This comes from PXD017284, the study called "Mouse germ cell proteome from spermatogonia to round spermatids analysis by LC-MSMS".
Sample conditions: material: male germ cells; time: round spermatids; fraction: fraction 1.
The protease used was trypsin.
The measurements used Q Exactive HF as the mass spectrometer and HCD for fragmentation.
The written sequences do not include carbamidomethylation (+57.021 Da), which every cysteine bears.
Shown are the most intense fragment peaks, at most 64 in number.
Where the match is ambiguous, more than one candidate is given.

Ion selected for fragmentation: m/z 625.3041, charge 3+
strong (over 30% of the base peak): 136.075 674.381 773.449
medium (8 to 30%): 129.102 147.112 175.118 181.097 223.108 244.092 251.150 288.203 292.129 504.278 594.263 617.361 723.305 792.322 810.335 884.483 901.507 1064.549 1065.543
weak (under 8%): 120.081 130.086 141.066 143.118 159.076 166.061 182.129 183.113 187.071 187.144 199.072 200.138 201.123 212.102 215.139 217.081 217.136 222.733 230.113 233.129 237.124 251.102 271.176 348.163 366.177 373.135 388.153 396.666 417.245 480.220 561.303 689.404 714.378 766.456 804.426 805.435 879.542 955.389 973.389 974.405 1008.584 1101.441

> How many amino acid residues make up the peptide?
The peptide has 16 residues.

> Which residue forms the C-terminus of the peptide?
Arginine (R)

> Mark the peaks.
136.075 -> imm Y | 674.381 -> y6 | 773.449 -> y7 | 288.203 -> y2 | 175.118 -> y1 | 792.322 -> b7-H2O | 504.278 -> y4 | 810.335 -> b7 | 617.361 -> y5 | 292.129 -> int(YQ) | 901.507 -> y8 | 723.305 -> b6 | 884.483 -> y8-NH3 | 251.150 -> b2 | 223.108 -> int(SY-CO) | 594.263 -> b5 | 244.092 -> int(NE) | 217.081 -> int(ES) | 271.176 -> y2-NH3 | 366.177 -> b3 | 183.113 -> int(LS-H2O) | 955.389 -> b8-H2O | 396.666 -> b7-H2O^2+ | 417.245 -> y3 | 201.123 -> int(LS) | 199.072 -> int(ES-H2O) | 251.102 -> int(SY) | 348.163 -> b3-H2O | 480.220 -> b4

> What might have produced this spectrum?
IHDNNESYQVGLSELR
Reliability: 99%
Also possible: none close

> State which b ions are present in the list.
b2, b3, b4, b5, b6 and b7.

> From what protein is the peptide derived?
RB1-inducible coiled-coil protein 1 (Rb1cc1, Q9ESK9), residues 1107 to 1122.

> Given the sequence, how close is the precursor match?
Calculated m/z 625.3061 implies an error of -3.3 ppm.

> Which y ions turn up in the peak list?
y1, y2, y3, y4, y5, y6, y7 and y8.